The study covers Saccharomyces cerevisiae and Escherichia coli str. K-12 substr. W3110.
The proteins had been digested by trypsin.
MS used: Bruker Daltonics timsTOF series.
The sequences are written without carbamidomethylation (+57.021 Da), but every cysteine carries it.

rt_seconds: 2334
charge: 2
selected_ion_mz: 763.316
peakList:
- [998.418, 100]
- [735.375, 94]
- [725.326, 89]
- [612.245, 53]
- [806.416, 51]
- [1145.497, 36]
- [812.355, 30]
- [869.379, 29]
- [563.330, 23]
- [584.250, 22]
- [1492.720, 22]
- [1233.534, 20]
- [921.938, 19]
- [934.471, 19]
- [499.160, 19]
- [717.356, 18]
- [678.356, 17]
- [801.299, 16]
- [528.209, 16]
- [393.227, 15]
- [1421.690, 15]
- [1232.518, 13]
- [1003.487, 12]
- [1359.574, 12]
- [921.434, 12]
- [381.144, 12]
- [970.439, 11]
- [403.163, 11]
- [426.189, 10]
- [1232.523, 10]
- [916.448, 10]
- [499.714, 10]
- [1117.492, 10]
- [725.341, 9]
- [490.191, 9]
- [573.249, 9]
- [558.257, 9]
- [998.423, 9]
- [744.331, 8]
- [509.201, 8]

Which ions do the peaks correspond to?
mz,ion
381.14,y4
426.19,b8-H2O^2
499.16,b4
499.71,b9^2
528.21,y5
573.25,b10^2
584.25,a5
612.25,b5
725.33,b6
801.30,y8
812.36,b7
869.38,b8
998.42,b9
1117.49,a10
1145.50,b10
1232.52,b11

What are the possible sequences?
HMDDIISGEFSSGM
P(correct): 0.99

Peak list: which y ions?
y4, y5 and y8.

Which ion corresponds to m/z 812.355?
The m/z 812.355 peak is b7, meaning the first 7 residues (HMDDIIS), charge 1+.

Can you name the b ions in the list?
b4, b5, b6, b7, b8, b9, b10 and b11.

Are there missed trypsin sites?
None were missed.